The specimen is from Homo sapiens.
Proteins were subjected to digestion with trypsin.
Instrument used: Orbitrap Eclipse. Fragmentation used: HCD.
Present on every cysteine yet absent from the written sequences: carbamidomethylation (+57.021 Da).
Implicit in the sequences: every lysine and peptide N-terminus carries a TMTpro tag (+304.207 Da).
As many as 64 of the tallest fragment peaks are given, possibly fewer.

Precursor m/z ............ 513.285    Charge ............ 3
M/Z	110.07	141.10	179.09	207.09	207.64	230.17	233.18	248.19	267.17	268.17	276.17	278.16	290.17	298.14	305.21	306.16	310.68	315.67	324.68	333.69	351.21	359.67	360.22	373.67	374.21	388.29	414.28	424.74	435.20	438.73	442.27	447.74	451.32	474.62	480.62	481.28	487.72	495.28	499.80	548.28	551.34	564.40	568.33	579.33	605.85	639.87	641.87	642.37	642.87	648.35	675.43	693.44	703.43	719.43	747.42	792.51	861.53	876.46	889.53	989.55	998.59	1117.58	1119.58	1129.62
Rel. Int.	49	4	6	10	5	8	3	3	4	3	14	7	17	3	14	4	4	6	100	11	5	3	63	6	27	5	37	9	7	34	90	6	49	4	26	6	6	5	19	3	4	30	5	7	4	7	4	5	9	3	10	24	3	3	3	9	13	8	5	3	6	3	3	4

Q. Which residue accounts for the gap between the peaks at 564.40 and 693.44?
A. The gap equals 129.04 and corresponds to glutamate (E), which has a residue mass of 129.04.

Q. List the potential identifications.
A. HHS(ph)VEIK, 99%

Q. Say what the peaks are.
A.
324.68 → b3-H3PO4++
442.27 → b1
451.32 → y1
110.07 → immonium H
414.28 → a1
438.73 → b5-H3PO4++
564.40 → y2
374.21 → b4-H3PO4++
480.62 → precursor-H3PO4+++
693.44 → y3
499.80 → y6-H3PO4++
290.17 → b2++
305.21 → cleaved tag
861.53 → y5-H3PO4
675.43 → y3-H2O
792.51 → y4
876.46 → b5-H3PO4
579.33 → b2
998.59 → y6-H3PO4
487.72 → b5++
373.67 → b3++
495.28 → b6-H3PO4++
551.34 → a2
747.42 → b4-H3PO4
648.35 → b3-H3PO4
989.55 → b6-H3PO4

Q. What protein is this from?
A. Scaffold attachment factor B2 (SAFB2, Q14151), residues 511 to 517.

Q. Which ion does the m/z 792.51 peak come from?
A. That's y4 at m/z 792.51, in other words the last 4 residues (VEIK), charge 1+.

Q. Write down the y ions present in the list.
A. y1, y2, y3 and y4.